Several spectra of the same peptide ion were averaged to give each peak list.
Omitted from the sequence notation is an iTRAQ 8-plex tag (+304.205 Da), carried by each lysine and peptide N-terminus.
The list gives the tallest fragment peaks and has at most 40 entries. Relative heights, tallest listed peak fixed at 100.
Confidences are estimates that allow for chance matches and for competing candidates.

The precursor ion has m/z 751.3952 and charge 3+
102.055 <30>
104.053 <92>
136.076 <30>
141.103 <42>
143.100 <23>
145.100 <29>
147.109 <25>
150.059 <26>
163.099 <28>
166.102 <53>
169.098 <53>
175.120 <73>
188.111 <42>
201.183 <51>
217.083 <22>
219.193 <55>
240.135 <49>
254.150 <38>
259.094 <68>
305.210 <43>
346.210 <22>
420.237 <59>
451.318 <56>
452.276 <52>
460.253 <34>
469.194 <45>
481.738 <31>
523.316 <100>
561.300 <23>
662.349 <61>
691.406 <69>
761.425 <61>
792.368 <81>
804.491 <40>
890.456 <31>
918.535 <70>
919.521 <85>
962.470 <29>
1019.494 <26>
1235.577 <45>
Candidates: {"FAPALNVSEEEVTTGLDR": "99%"}
Mods: only the fixed ones | Explained intensity: 43% | Order taken from the database: P3-A4, S8-E9, G15-D17
Assignments:
* 102.055 = imm. E
* 175.120 = y1
* 240.135 = internal APA
* 305.210 = intact tag
* 452.276 = b1
* 460.253 = y4
* 523.316 = b2
* 561.300 = y5
* 662.349 = y6
* 691.406 = b4
* 761.425 = y7
* 804.491 = b5
* 890.456 = y8
* 918.535 = b6
* 1019.494 = y9
* 1235.577 = y11

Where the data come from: Sample organism: Escherichia coli. The fragmentation method was HCD.